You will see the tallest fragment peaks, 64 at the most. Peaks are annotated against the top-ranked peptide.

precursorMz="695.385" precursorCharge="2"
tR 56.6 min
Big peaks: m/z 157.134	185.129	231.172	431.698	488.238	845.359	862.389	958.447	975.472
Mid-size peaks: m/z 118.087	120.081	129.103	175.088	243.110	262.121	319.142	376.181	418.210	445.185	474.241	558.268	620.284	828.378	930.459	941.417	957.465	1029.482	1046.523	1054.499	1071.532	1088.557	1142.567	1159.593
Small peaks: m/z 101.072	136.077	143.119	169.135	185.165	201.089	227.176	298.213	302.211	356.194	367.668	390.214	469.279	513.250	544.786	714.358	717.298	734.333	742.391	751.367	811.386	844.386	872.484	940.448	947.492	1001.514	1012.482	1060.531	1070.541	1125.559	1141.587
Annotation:
118.087  y1 +V
231.172  y2 +L
302.211  y3 +A
262.121  b2 +FN
319.142  b3 +G
418.210  b4 +V
620.284  b5 +W(ox)
734.333  b6 +N
862.389  b7 +Q
975.472  b8 +L
1088.557  b9 +L
1159.593  b10 +A
717.298  b6-NH3
844.386  b7-H2O
845.359  b7-NH3
957.465  b8-H2O
958.447  b8-NH3
1070.541  b9-H2O
1071.532  b9-NH3
1141.587  b10-H2O
1142.567  b10-NH3
390.214  a4
157.134  int. LA-CO
185.129  int. LA
227.176  int. LL
243.110  int. NQ
298.213  int. LLA
356.194  int. NQL
445.185  int. W(ox)NQ
469.279  int. NQLL
558.268  int. W(ox)NQL
101.072  imm(Q)
120.081  imm(F)
Candidates:
* FNGVW(ox)NQLLALV 0.90
Modifications: oxidation on W5
Molecular formula: C66H100N16O17
Theoretical neutral mass: 1388.7452 Da
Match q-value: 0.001
Protein match: Iron-sulfur cluster-binding/ATPase domain protein (DVU_2103, Q72A94)
Location: 276-287
Neutral mass: 1388.755 Da
Order not shown by the fragments: F1-N2

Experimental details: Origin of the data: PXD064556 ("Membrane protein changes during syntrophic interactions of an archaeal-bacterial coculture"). Species listed for the study: Nitratidesulfovibrio vulgaris str. Hildenborough and Methanococcus maripaludis S2. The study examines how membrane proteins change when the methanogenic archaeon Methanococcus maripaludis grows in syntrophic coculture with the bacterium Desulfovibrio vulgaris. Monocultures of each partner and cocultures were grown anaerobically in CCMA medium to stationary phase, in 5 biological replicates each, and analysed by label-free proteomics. Sample details: material: whole cells; medium: CCMA medium, anaerobic, 37 °C; time: stationary phase. For digestion, trypsin was used. Mass spectrometer: Orbitrap Exploris 480. Fragmentation method: HCD.